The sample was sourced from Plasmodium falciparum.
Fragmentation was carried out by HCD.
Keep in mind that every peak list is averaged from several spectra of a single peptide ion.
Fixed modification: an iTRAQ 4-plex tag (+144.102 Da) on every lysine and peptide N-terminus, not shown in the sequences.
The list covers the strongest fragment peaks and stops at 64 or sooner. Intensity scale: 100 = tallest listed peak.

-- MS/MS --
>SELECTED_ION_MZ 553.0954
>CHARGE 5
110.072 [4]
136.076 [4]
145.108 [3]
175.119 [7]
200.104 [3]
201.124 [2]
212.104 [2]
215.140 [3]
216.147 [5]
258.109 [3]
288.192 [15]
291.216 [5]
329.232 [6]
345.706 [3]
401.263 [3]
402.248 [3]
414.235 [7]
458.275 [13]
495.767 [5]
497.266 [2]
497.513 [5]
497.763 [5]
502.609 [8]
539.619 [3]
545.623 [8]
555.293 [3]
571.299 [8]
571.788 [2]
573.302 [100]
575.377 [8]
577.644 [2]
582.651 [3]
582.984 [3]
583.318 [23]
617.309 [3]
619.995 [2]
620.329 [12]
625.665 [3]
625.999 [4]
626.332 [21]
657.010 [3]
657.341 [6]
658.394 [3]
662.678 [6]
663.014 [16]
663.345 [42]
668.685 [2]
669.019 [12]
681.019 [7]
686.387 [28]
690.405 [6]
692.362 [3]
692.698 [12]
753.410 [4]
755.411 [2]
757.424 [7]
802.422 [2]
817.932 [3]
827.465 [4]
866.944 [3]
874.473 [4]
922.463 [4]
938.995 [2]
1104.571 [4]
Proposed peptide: ALEDLAQELEKENYHDQKR
Probability correct: 99%
Chemical formula: C111[13C]9H193N32[15N]3O39
Theoretical neutral mass: 2760.4408 Da
Share of listed intensity explained: 68%
Order not shown by the fragments: Q17-K18
Ion assignments: imm. H = 110.072, imm. Y = 136.076, tag ion = 145.108, y1 = 175.119, internal-AQ = 200.104, b1 = 216.147, internal-QE = 258.109, y3 2+ = 288.192, b2 = 329.232, y4 2+ = 345.706, internal-QK = 401.263, internal-EK = 402.248, y5 2+ = 414.235, b3 = 458.275, y6 2+ = 495.767, y9 3+ = 502.609, y10 3+ = 545.623, b4-H2O = 555.293, b4 = 573.302, y3 = 575.377, y11 3+ = 583.318, y8 2+ = 617.309, y12 3+ = 626.332, a5 = 658.394, y13 3+ = 669.019, b5 = 686.387, y4 = 690.405, y14 3+ = 692.698, y9 2+ = 753.410, b6 = 757.424, y10 2+ = 817.932, y5 = 827.465, y11 2+ = 874.473, y12 2+ = 938.995, y7 = 1104.571